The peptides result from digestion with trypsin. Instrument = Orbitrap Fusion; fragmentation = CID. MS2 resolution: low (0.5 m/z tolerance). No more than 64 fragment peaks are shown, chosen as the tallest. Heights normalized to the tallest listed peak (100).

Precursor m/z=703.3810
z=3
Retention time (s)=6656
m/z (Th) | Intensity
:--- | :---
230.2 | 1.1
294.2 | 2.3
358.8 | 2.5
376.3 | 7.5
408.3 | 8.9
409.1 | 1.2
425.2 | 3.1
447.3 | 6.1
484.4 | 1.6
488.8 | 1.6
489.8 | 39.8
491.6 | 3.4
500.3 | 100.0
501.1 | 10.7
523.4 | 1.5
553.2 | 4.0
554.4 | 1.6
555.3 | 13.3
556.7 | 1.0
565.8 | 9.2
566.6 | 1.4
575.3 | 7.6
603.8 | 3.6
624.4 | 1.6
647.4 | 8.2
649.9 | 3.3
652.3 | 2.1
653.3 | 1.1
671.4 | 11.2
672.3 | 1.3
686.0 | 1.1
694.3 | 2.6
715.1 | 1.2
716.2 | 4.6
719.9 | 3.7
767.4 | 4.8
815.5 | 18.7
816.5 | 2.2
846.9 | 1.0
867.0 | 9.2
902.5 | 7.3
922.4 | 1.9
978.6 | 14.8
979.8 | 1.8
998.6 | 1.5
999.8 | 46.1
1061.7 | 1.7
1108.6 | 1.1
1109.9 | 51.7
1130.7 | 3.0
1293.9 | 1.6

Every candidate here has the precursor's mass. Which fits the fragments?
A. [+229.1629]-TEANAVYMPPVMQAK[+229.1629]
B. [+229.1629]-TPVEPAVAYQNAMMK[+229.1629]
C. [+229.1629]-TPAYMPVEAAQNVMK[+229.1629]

Option A: [+229.1629]-TEANAVYMPPVMQAK[+229.1629].

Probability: 99%
Peak annotations:
376.3 → y1+
447.3 → y2+
575.3 → y3+
902.5 → y6+
999.8 → y7+
500.3 → y7++
1130.7 → y8+
565.8 → y8++
647.4 → y9++
358.8 → b5++
815.5 → b6+
408.3 → b6++
978.6 → b7+
489.8 → b7++
555.3 → b8++
603.8 → b9++
652.3 → b10++
767.4 → b12++
867.0 → b14++
816.5 → b6+ isotope